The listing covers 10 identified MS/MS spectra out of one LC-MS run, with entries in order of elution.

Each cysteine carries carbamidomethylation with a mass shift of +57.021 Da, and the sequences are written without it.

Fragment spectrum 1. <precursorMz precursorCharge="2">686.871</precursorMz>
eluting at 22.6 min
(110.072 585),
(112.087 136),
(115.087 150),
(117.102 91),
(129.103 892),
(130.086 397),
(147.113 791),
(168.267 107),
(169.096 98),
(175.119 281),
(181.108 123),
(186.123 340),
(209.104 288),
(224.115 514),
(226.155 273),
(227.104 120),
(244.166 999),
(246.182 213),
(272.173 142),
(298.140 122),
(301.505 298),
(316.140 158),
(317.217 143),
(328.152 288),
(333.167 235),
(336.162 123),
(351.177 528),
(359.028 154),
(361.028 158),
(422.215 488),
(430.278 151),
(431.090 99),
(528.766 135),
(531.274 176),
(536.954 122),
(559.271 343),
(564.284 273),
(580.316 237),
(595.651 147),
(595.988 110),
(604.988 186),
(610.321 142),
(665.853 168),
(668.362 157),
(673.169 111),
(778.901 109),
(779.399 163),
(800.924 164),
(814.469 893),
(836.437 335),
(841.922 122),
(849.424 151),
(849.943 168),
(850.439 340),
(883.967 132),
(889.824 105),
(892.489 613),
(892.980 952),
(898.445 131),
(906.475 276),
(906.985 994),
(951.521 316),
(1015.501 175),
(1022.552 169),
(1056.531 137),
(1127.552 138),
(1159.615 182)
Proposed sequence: NVHAHPTLGEAVK
Assignment confidence: almost certain, 99%
PTMs: none
Protein match: Dihydrolipoyl dehydrogenase (lpdA, A0ABY6IK98)
Residues whose order the peaks leave open: N1-V2, P6-E10
Identified fragments: 110.072: imm. H, 129.103: y1-H2O, 130.086: y1-NH3, 147.113: y1, 186.123: a2, 246.182: y2, 317.217: y3, 333.167: b3-H2O, 351.177: b3, 422.215: b4, 528.766: b10^2, 559.271: b5, 564.284: b11^2, 580.316: y11^2, 814.469: y8, 951.521: y9, 1022.552: y10, 1056.531: b10, 1127.552: b11, 1159.615: y11

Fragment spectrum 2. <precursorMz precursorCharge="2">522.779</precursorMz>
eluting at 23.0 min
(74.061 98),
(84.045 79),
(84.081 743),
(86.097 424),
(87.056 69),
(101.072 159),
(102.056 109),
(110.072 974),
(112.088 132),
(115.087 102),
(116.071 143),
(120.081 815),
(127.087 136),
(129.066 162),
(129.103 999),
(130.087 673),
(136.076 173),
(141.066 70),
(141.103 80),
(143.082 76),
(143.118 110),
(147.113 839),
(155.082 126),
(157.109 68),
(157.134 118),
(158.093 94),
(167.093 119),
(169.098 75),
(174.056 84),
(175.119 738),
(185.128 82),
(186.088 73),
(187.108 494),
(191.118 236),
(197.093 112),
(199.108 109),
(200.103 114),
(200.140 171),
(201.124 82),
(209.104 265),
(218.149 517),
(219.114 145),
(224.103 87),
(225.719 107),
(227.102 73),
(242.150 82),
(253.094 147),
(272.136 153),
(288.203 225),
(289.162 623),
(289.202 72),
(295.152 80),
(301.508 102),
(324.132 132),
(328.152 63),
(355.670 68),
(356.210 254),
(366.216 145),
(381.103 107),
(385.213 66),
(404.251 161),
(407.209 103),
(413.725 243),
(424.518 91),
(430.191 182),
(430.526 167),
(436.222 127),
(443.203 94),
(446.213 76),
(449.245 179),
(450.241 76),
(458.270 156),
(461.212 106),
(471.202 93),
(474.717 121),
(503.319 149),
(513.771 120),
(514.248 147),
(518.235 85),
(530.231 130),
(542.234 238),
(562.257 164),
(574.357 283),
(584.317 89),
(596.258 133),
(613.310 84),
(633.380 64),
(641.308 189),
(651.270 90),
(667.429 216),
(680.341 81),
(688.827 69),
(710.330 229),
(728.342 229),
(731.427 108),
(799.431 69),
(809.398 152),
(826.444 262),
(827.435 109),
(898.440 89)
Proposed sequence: FADHAVSVAK
Assignment confidence: almost certain, 99%
PTMs: none
Protein match: Phosphate-specific transport system accessory protein PhoU (phoU, A0ABY6IB56)
Residues whose order the peaks leave open: none
Identified fragments: 84.081: imm. K-NH3, 110.072: imm. H, 120.081: imm. F, 129.103: y1-H2O, 130.087: y1-NH3, 147.113: y1, 191.118: a2, 200.140: y2-H2O, 201.124: y2-NH3, 218.149: y2, 219.114: b2, 324.132: internal ADH, 355.670: b7-H2O^2, 356.210: y7^2, 404.251: y4, 413.725: y8^2, 443.203: a4, 449.245: y9^2, 471.202: b4, 503.319: y5, 513.771: precursor-H2O^2, 542.234: b5, 574.357: y6, 613.310: a6, 641.308: b6, 710.330: b7-H2O, 728.342: b7, 809.398: b8-H2O, 826.444: y8, 898.440: b9

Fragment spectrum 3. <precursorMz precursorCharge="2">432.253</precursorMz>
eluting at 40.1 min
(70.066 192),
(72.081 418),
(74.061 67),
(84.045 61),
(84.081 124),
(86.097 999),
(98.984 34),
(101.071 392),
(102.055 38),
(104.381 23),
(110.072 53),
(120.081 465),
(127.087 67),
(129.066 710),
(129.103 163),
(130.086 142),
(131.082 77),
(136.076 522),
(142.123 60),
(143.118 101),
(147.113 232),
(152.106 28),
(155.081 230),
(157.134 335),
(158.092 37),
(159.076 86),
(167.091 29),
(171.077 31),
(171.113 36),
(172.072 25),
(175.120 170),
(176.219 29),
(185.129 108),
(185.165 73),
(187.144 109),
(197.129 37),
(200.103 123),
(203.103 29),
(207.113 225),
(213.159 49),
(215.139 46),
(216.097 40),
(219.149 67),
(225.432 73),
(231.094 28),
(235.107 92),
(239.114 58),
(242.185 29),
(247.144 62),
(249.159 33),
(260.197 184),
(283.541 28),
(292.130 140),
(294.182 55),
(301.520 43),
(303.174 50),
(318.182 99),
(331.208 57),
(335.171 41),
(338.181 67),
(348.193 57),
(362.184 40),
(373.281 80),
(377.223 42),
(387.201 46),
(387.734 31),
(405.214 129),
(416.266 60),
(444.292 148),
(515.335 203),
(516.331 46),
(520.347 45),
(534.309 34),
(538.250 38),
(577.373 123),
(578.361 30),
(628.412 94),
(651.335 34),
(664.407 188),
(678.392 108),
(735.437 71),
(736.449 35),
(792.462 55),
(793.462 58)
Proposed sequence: AGASGFLLK
Assignment confidence: highly likely, 95%
PTMs: none
Residues whose order the peaks leave open: none
Identified fragments: 84.081: imm. K-NH3, 86.097: imm. L/I, 101.071: a2, 120.081: imm. F, 129.066: b2, 129.103: y1-H2O, 130.086: y1-NH3, 147.113: y1, 200.103: b3, 216.097: internal GAS, 242.185: y2-H2O, 260.197: y2, 292.130: internal SGF, 318.182: internal GFL, 373.281: y3, 405.214: internal SGFL, 520.347: y4, 577.373: y5, 664.407: y6, 735.437: y7, 792.462: y8

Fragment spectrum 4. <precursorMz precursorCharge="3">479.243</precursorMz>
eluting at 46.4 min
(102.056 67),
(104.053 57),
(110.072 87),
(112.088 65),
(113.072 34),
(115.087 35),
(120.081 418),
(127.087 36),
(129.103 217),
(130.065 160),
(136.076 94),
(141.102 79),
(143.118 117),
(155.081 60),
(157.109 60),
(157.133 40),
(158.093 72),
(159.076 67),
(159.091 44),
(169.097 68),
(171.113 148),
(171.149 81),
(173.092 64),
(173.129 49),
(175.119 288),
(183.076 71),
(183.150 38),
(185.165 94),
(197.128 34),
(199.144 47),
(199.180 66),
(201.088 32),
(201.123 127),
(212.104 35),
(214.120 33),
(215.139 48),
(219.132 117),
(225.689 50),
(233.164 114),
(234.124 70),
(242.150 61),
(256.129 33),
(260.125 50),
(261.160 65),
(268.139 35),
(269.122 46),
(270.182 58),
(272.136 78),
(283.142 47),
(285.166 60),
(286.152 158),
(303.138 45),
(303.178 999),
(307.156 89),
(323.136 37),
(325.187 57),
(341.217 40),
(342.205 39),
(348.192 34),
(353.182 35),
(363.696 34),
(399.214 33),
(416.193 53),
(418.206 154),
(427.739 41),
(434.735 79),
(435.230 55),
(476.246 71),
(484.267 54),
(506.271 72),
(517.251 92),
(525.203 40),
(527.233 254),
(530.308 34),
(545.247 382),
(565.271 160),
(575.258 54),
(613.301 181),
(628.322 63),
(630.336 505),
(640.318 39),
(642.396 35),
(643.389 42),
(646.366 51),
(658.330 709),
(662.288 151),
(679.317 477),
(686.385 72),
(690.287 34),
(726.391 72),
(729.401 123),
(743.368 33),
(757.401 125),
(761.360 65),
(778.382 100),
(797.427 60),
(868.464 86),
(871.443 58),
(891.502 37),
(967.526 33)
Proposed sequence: RDWSLVNFDQR
Assignment confidence: almost certain, 99%
PTMs: none
Protein match: Thioesterase family protein (OGH68_27430, A0ABY6ICU6)
Residues whose order the peaks leave open: R1-D2, W3-S4
Identified fragments: 112.088: imm. R-NH3, 120.081: imm. F, 157.109: y1-H2O, 158.093: y1-NH3, 159.091: imm. W, 173.129: internal SL-CO, 175.119: y1, 201.123: internal SL, 214.120: internal VN, 272.136: b2, 283.142: y4^2, 285.166: y2-H2O, 286.152: y2-NH3, 303.178: y2, 418.206: y3, 517.251: a4, 527.233: b4-H2O, 545.247: b4, 565.271: y4, 630.336: a5, 658.330: b5, 662.288: y5-NH3, 679.317: y5, 729.401: a6, 757.401: b6, 761.360: y6-NH3, 778.382: y6, 871.443: b7
Apparently also in the isolation window: EAGLVVAAIHEATR (3+, m/z 479.60): 201.088: b2, 476.246: y4, 726.391: y6, 797.427: y7, 868.464: y8

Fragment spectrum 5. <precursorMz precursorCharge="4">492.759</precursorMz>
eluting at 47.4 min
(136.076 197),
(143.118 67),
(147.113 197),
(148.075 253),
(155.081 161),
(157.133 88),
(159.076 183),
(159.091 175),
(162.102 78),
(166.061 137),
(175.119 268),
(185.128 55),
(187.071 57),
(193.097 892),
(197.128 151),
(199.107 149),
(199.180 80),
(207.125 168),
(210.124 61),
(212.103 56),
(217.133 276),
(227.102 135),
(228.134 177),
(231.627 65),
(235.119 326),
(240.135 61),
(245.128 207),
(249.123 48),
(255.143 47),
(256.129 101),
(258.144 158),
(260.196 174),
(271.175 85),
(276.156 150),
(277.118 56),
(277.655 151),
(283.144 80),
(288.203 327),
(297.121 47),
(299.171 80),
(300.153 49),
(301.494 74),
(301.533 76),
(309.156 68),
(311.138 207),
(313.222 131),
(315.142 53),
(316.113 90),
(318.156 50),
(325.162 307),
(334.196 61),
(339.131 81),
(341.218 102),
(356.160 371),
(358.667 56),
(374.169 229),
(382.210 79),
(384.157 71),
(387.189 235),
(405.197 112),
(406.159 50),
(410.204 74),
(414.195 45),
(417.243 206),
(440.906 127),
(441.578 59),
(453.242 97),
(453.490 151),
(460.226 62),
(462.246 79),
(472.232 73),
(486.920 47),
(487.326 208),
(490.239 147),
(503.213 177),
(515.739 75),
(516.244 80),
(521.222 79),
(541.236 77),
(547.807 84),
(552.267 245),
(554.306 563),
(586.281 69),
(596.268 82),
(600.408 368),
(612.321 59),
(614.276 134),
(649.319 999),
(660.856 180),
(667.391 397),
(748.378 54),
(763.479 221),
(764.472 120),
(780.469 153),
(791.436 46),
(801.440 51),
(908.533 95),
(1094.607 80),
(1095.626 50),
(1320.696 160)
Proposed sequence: SAPGTPHPEWQILHELR
Assignment confidence: almost certain, 99%
PTMs: none
Protein match: SUKH-4 family immunity protein (OGH68_14425, A0ABY6I9A0)
Residues whose order the peaks leave open: S1-A2, G4-T5, P6-H7
Identified fragments: 159.076: b2, 159.091: imm. W, 175.119: y1, 228.134: a3, 256.129: b3, 271.175: y2-NH3, 277.655: y4^2, 288.203: y2, 334.196: y5^2, 414.195: b5, 417.243: y3, 440.906: y10^3, 453.242: y15^4, 453.490: y15^4 M+1, 490.239: internal PGTPH, 541.236: internal PEWQ, 547.807: y8^2, 554.306: y4, 612.321: y9^2, 660.856: y10^2, 667.391: y5, 780.469: y6, 908.533: y7, 1094.607: y8, 1320.696: y10
Apparently also in the isolation window: LADEAGGLVPFEEK (3+, m/z 492.25): 147.113: y1, 185.128: b2, 276.156: y2, 300.153: b3, 405.197: y3, 552.267: y4, 614.276: b7, 649.319: y5

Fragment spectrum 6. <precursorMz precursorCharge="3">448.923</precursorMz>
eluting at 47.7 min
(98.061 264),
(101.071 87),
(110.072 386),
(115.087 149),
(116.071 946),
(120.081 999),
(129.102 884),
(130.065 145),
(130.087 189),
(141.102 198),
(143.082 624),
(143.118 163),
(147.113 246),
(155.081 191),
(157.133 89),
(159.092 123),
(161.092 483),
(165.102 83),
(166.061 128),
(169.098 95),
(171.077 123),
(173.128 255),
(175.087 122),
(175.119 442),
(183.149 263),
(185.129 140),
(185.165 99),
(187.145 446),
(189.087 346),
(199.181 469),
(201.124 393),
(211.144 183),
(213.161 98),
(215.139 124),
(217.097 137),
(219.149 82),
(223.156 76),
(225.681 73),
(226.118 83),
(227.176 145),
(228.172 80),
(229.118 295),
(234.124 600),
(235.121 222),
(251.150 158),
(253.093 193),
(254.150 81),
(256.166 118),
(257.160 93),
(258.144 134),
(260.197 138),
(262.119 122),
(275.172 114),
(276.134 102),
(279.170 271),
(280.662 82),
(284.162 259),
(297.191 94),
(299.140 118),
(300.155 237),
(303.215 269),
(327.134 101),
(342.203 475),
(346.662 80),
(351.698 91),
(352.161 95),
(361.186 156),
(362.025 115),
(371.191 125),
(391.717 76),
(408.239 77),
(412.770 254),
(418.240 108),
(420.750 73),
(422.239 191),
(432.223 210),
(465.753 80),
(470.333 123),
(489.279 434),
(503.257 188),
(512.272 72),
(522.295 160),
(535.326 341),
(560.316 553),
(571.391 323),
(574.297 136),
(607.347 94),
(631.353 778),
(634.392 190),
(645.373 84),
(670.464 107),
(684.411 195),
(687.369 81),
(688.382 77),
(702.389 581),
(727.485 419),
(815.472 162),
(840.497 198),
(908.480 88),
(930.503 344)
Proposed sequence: STLLDLAAAADRK
Assignment confidence: almost certain, 99%
PTMs: none
Residues whose order the peaks leave open: S1-T2
Identified fragments: 129.102: y1-H2O, 130.087: y1-NH3, 147.113: y1, 161.092: a2, 171.077: b2-H2O, 189.087: b2, 256.166: internal LAA, 280.662: y5^2, 284.162: b3-H2O, 300.155: internal DLA, 303.215: y2, 342.203: internal LLD, 351.698: y7^2, 371.191: internal DLAA, 408.239: y8^2, 418.240: y3, 465.753: y9^2, 489.279: y4, 512.272: b5-H2O, 522.295: y10^2, 560.316: y5, 631.353: y6, 702.389: y7, 815.472: y8, 930.503: y9
Apparently also in the isolation window: APGVGLLLR (2+, m/z 448.29): 169.098: b2, 175.119: y1, 226.118: b3, 571.391: y5, 670.464: y6, 727.485: y7

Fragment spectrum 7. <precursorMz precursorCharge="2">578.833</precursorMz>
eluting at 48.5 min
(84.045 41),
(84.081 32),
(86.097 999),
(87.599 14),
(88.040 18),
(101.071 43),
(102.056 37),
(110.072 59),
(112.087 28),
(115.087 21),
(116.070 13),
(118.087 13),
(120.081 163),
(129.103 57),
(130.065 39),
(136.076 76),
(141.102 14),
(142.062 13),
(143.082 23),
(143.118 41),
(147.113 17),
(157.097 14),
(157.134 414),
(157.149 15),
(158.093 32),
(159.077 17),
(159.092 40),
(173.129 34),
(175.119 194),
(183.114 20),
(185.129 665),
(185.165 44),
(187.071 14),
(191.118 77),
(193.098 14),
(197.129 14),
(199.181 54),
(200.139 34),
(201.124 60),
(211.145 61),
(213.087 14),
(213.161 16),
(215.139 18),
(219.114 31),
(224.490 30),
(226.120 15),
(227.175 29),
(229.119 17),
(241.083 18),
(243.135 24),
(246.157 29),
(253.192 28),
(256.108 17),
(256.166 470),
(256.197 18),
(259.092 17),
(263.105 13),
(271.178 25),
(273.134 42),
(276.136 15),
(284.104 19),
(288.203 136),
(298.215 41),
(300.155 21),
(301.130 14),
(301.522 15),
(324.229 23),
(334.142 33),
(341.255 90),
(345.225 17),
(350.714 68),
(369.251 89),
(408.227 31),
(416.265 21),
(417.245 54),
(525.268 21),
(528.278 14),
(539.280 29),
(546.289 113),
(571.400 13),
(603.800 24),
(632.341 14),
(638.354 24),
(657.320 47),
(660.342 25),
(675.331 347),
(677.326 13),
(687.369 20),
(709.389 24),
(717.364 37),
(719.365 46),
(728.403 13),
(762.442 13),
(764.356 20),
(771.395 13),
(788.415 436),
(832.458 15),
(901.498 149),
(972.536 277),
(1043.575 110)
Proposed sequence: IAALIEEELR
Assignment confidence: almost certain, 99%
PTMs: none
Residues whose order the peaks leave open: none
Identified fragments: 84.045: imm. E-H2O, 86.097: imm. L/I, 102.056: imm. E, 112.087: imm. R-NH3, 115.087: internal AA-CO, 143.082: internal AA, 157.134: a2, 158.093: y1-NH3, 175.119: y1, 185.129: b2, 199.181: internal LI-CO, 215.139: internal IE-CO, 227.175: internal LI, 241.083: internal EE-H2O, 243.135: internal IE, 256.166: b3, 259.092: internal EE, 271.178: y2-NH3, 288.203: y2, 298.215: internal ALI, 341.255: a4, 369.251: b4, 417.245: y3, 528.278: y4-H2O, 546.289: y4, 657.320: y5-H2O, 675.331: y5, 771.395: y6-NH3, 788.415: y6, 901.498: y7, 972.536: y8, 1043.575: y9

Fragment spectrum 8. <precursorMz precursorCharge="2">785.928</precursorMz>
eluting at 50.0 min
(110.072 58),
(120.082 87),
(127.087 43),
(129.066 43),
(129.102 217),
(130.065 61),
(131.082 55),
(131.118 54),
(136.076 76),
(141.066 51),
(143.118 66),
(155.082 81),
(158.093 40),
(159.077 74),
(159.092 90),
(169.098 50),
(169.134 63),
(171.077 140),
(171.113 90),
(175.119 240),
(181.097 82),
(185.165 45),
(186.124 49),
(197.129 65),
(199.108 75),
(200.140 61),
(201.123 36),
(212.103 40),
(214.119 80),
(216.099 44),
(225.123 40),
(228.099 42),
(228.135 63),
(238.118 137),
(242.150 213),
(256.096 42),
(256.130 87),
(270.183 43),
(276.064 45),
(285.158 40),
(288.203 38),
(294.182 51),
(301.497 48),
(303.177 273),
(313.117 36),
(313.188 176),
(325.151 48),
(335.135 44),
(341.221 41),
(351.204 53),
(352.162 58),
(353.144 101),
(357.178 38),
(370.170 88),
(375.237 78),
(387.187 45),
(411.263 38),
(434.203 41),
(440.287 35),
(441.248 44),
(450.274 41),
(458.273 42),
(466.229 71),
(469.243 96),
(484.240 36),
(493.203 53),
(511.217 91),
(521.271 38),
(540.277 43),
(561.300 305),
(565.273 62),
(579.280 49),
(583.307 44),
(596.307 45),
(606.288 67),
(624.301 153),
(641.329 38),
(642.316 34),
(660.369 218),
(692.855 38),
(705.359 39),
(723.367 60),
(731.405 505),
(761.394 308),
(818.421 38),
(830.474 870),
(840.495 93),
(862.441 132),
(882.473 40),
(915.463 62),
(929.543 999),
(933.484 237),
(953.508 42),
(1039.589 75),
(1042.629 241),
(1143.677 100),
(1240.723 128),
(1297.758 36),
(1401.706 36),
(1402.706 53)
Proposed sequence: GTDGPTLVVAVGETVR
Assignment confidence: almost certain, 99%
PTMs: none
Residues whose order the peaks leave open: G1-T2, G12-E13, T14-V15
Identified fragments: 127.087: internal GP-CO, 131.082: a2, 141.066: b2-H2O, 143.118: internal VA-CO, 155.082: internal GP, 158.093: y1-NH3, 159.077: b2, 171.113: internal VA, 175.119: y1, 181.097: internal PT-H2O, 199.108: internal PT, 201.123: internal TV, 228.135: internal AVG, 238.118: internal GPT-H2O, 256.096: b3-H2O, 256.130: internal GPT, 270.183: internal VVA, 313.117: b4-H2O, 357.178: internal AVGE, 375.237: y3, 387.187: internal VGET, 411.263: internal PTLV, 511.217: b6-H2O, 561.300: y5, 624.301: b7-H2O, 642.316: b7, 660.369: y6, 723.367: b8-H2O, 731.405: y7, 830.474: y8, 929.543: y9, 1042.629: y10, 1143.677: y11, 1240.723: y12, 1297.758: y13
Apparently also in the isolation window: LQAIGADNVAPGTNVATPVFDGAR (3+, m/z 785.41): 242.150: b2, 303.177: y3, 313.188: b3, 565.273: y5, 761.394: y7, 862.441: y8, 882.473: b9, 933.484: y9, 953.508: b10, 1401.706: y14

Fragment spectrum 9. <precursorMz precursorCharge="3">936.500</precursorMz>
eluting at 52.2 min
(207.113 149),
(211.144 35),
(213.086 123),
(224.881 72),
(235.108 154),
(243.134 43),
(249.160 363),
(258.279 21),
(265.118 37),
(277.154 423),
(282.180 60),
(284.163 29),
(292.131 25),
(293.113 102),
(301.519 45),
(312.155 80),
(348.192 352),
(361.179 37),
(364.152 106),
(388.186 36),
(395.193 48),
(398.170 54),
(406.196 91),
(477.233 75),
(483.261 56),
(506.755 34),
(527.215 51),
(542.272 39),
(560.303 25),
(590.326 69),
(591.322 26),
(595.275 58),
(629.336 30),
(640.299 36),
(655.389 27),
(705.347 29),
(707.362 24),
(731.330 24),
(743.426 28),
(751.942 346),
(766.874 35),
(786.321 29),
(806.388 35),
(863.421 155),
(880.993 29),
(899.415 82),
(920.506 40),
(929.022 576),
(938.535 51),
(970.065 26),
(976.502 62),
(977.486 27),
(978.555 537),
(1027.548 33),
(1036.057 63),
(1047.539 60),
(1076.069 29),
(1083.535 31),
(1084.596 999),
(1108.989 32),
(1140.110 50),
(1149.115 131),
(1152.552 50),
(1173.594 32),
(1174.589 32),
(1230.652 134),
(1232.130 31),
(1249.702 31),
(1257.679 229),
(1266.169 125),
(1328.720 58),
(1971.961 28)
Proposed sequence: LYAYEPDVPGAEPRPLTPVSPVGGGLR
Assignment confidence: highly likely, 90%
PTMs: none
Residues whose order the peaks leave open: L1-Y2, P9-E12, P13-T17, P18-S20, P21-G24, G25-R27
Identified fragments: 207.113: internal YA-CO, 211.144: internal PL, 213.086: internal PD, 235.108: internal YA, 249.160: a2, 265.118: internal YE-CO, 277.154: b2, 284.163: internal PVS, 293.113: internal YE, 312.155: internal PDV, 348.192: b3, 364.152: internal AYE, 398.170: internal YAY, 527.215: internal YAYE, 640.299: b5, 655.389: y7, 743.426: y15-NH3^2, 751.942: y15^2, 920.506: y19-NH3^2, 929.022: y19^2, 938.535: y10, 978.555: y20^2, 1027.548: y21-NH3^2, 1036.057: y21^2, 1076.069: y22-NH3^2, 1084.596: y22^2, 1140.110: y23-H2O^2, 1149.115: y23^2, 1230.652: y24^2, 1232.130: b24^2, 1266.169: y25^2

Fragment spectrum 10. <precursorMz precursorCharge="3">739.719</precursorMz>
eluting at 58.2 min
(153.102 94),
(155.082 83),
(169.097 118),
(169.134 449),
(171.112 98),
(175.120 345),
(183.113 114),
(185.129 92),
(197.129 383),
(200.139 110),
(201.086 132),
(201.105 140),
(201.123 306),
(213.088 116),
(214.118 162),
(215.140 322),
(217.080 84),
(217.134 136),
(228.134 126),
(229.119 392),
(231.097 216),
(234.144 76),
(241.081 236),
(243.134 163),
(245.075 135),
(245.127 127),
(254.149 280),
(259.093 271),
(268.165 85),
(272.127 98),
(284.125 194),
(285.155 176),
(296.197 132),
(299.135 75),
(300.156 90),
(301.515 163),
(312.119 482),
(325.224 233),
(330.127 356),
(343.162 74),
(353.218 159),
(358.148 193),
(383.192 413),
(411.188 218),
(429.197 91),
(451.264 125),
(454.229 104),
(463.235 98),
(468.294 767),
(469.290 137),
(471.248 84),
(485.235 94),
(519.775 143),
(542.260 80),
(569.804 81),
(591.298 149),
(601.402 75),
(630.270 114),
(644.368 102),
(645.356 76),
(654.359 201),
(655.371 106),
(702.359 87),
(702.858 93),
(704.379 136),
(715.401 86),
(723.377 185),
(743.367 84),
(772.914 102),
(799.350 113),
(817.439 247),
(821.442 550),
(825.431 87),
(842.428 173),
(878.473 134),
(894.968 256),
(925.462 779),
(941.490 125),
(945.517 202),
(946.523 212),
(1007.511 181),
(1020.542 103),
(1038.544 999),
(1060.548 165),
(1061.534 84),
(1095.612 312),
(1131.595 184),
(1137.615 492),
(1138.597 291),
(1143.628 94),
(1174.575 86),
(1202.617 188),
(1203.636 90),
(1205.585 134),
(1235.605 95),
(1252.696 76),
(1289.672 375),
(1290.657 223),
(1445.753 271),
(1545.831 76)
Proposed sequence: EEAVFPVGVSAADKYWPPVR
Assignment confidence: almost certain, 99%
PTMs: none
Residues whose order the peaks leave open: G8-V9, P17-V19
Identified fragments: 175.120: y1, 231.097: a2, 241.081: b2-H2O, 254.149: internal PVG, 259.093: b2, 300.156: internal EAV, 312.119: b3-H2O, 330.127: b3, 353.218: internal PVGV, 411.188: b4-H2O, 429.197: b4, 451.264: y4-NH3, 468.294: y4, 654.359: y5, 723.377: y13^2, 772.914: y14^2, 817.439: y6, 821.442: y15^2, 894.968: y16^2, 945.517: y7, 946.523: y7 M+1, 1060.548: y8, 1131.595: y9, 1202.617: y10, 1289.672: y11, 1445.753: y13

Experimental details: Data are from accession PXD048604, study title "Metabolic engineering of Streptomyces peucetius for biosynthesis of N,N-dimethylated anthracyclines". The sample was prepared from Streptomyces peucetius subsp. caesius. Proteolytic enzyme: trypsin. Note that the data were acquired on Q Exactive HF with HCD fragmentation.